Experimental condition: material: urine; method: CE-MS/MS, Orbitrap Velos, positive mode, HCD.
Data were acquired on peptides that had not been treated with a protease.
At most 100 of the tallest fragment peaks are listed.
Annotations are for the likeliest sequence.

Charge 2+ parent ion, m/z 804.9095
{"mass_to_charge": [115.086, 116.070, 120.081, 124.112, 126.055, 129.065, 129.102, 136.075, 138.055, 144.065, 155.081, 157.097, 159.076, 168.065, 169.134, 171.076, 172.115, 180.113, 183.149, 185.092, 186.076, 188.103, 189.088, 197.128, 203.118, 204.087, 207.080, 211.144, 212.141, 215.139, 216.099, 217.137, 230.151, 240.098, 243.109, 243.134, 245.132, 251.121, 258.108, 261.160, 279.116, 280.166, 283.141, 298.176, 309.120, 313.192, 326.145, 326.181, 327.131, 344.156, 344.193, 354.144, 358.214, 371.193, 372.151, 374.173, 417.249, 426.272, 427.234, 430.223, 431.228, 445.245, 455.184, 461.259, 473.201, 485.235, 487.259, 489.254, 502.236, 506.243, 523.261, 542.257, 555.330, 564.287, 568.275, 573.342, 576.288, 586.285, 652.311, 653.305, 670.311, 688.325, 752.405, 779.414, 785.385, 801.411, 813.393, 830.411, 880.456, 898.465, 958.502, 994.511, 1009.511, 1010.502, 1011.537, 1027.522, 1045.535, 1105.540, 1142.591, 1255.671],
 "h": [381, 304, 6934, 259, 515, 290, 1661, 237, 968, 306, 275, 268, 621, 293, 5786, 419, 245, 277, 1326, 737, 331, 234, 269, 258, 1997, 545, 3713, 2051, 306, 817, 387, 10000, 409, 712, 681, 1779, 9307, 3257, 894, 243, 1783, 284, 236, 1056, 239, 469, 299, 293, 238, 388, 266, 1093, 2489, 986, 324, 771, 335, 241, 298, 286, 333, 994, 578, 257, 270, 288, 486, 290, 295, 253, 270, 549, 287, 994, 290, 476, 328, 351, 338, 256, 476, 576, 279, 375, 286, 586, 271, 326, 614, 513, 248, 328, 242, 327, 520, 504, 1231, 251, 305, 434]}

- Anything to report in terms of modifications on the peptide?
  Negative.

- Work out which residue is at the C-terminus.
  G, that is, glycine.

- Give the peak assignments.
  y2 (207.080); y3 (354.144); y5 (564.287); y7 (779.414); y8 (880.456); y9 (994.511); b2 (245.132); b3 (358.214); b4 (487.259); b7 (830.411); b8 (958.502); b9 (1045.535); b9^2 (523.261); b10 (1142.591); b11 (1255.671); y10-NH3 (1105.540); b7-NH3 (813.393); b9-H2O (1027.522); a2 (217.137); int. SP-CO (157.097); int. PL-CO (183.149); int. SP (185.092); int. NT-CO (188.103); int. PL (211.144); int. TK-H2O (212.141); int. IE-CO (215.139); int. NT (216.099); int. TK (230.151); int. EQ-H2O (240.098); int. QN (243.109); int. IE (243.134); int. FM-CO (251.121); int. EQ (258.108); int. LF (261.160); int. FM (279.116); int. SPL-H2O (280.166); int. SPL (298.176); int. QNT-H2O (326.145); int. NTK-H2O (326.181); int. QNT (344.156); int. NTK (344.193); int. IEQ (371.193); int. EQN (372.151); int. MIE (374.173); int. KSPL (426.272); int. NTKS (431.228); int. SPLF (445.245); int. EQNT (473.201); int. IEQN (485.235); int. PLFM (489.254); int. MIEQ (502.236); F immonium (120.081)

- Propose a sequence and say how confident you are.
  LMIEQNTKSPLFMG 99%